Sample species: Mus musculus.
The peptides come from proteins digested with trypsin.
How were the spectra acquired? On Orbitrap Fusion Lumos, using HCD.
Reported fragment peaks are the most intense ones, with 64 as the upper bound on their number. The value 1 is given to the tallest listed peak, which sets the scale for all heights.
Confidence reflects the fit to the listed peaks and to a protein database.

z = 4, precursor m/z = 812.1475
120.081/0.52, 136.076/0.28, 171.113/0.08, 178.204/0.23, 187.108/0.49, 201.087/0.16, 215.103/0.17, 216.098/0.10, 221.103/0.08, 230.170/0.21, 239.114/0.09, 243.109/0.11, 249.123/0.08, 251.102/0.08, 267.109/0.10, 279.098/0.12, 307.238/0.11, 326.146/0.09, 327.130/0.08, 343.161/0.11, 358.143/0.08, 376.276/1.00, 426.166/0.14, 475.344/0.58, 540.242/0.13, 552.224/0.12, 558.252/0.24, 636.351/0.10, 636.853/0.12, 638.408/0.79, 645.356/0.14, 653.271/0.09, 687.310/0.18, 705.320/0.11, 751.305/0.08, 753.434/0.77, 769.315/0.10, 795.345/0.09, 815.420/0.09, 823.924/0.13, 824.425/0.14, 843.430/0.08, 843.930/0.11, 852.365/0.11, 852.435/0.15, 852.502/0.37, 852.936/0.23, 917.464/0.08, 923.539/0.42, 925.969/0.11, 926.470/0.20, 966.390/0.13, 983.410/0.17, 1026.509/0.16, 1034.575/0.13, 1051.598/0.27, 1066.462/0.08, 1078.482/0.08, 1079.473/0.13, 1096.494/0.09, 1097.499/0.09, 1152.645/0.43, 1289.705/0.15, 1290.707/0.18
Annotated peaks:
376.276: y1
638.408: y3
753.434: y4
475.344: y2
120.081: imm F
187.108: a2
1152.645: y8
923.539: y6
852.502: y5
136.076: imm Y
1051.598: y7
558.252: b5
852.936: y13^2+ iso1
230.170: tag ion
926.470: y14^2+ iso1
687.310: b6-H2O
1290.707: y9 iso1
215.103: b2
983.410: b8
201.087: AE internal
852.435: y13^2+
1289.705: y9
824.425: y12^2+ iso1
426.166: FYD internal
645.356: y9^2+
540.242: b5-H2O
966.390: b8-NH3
1079.473: b9-NH3
823.924: y12^2+
1034.575: y7-NH3
279.098: YD internal
636.853: y9-H2O^2+ iso1
243.109: QN internal
343.161: b3
843.930: y13-NH3^2+
705.320: b6
925.969: y14^2+
267.109: EH internal
636.351: y9-H2O^2+
216.098: NT internal
239.114: HT internal
1097.499: b9 iso1
1096.494: b9
358.143: PME internal
251.102: YD-CO internal
249.123: TF internal
917.464: y14-NH3^2+
171.113: VA internal
1078.482: b9-H2O
843.430: y13-H2O^2+
221.103: HT-H2O internal
Possible identities: {"DVQNTFYDIVAEFGPMEHTQAVDYVK(+229.16)": "secure"}
Calculated monoisotopic mass: 3244.5590 Da; Precursor mass error: +0.6 ppm; Intensity explained: 89%; Cleavages seen: 18 of 25; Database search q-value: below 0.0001; Species: Mus musculus; Neutral mass: 3244.561 Da